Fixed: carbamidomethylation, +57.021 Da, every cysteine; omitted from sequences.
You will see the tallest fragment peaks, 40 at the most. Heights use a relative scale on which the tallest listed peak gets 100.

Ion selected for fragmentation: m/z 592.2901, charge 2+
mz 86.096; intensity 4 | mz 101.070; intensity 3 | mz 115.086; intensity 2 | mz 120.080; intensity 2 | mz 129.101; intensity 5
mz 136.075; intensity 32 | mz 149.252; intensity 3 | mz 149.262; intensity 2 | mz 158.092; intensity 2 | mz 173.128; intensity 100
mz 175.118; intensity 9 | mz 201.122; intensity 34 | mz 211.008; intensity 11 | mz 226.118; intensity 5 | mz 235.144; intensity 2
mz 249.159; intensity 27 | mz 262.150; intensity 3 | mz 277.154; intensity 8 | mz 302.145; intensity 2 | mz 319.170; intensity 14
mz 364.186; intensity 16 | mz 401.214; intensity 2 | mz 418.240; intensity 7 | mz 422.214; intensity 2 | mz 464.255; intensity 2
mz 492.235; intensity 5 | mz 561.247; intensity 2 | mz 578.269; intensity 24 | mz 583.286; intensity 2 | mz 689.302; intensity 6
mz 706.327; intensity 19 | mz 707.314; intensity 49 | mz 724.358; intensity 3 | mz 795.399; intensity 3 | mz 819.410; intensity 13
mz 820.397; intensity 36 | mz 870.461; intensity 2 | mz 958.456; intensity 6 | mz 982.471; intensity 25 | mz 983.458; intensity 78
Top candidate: TVYIQ(deam)CVGSR
Est. probability: 0.98
Mods: deamidation on Q5
Formula: C50H82N14O17S
Mass error: -3.9 ppm
Matched intensity: 81%
Bonds covered: 8 of 9
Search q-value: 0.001
Species: Methanococcus maripaludis
Neutral mass: 1182.566 Da
Order taken from the database: T1-V2
Matched peaks: 86.10 imm(L/I) | 136.08 imm(Y) | 158.09 y1-NH3+ | 173.13 a2+ | 175.12 y1+ | 201.12 b2+ | 249.16 internal-YI-CO | 262.15 y2+ | 277.15 internal-YI | 302.15 y3-NH3+ | 319.17 y3+ | 364.19 b3+ | 401.21 y4-NH3+ | 418.24 y4+ | 492.24 y8++ | 561.25 y5-NH3+ | 578.27 y5+ | 583.29 prec-H2O++ | 689.30 y6-H2O+ | 707.31 y6+ | 820.40 y7+ | 983.46 y8+

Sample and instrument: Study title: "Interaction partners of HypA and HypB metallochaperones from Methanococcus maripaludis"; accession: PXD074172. Biological source: Methanococcus maripaludis. The sample: material: Strep-Tactin affinity-purified protein complexes. The proteins were cleaved with trypsin. MS instrument: Orbitrap Fusion Lumos.